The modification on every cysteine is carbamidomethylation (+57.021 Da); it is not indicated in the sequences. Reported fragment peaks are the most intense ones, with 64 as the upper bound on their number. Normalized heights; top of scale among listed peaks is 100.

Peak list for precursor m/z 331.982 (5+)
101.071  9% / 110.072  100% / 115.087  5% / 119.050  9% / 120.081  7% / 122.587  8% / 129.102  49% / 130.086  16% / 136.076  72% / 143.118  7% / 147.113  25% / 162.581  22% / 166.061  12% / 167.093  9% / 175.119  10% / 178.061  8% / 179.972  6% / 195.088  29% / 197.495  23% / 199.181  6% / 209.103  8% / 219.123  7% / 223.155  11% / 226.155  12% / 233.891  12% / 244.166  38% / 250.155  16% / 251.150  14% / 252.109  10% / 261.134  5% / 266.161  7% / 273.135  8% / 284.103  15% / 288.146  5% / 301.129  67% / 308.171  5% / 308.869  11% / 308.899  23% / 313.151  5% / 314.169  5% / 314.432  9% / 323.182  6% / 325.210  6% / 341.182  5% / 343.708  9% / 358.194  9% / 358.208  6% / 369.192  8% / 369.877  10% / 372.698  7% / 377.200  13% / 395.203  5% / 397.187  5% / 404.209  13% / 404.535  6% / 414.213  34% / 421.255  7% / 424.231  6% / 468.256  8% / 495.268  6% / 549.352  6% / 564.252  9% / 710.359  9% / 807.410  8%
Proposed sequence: YHLLGHKPSQHNPK
P(correct): 99%
Alternatives: nothing close
Mods: none
Intensity explained: 68%
Organism: Homo sapiens
Precursor neutral mass: 1654.874 Da
Residues whose order the peaks leave open: Y1-H2, S9-Q10
Fragment assignments: 101.071 imm. Q, 110.072 imm. H, 122.587 y2²⁺, 129.102 y1-H2O, 130.086 y1-NH3, 136.076 imm. Y, 147.113 y1, 167.093 int(GH-CO), 195.088 int(GH), 223.155 int(HL-CO), 226.155 y2-H2O, 244.166 y2, 251.150 int(HL), 252.109 int(HN), 266.161 int(HK), 273.135 a2, 301.129 b2, 308.171 int(LGH), 313.151 int(PSQ), 323.182 int(GHK), 341.182 y3-NH3, 358.194 y9³⁺, 358.208 y3, 377.200 y10³⁺, 395.203 y7-H2O²⁺, 404.209 y7²⁺, 414.213 b3, 421.255 int(HLLG), 468.256 y8²⁺, 495.268 y4, 564.252 int(PSQHN), 710.359 y6, 807.410 y7

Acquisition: The sample derives from Homo sapiens. Sample conditions: strain: HEK293; material: cells; fraction: 03. Cleavage enzyme: trypsin. The fragmentation method was HCD.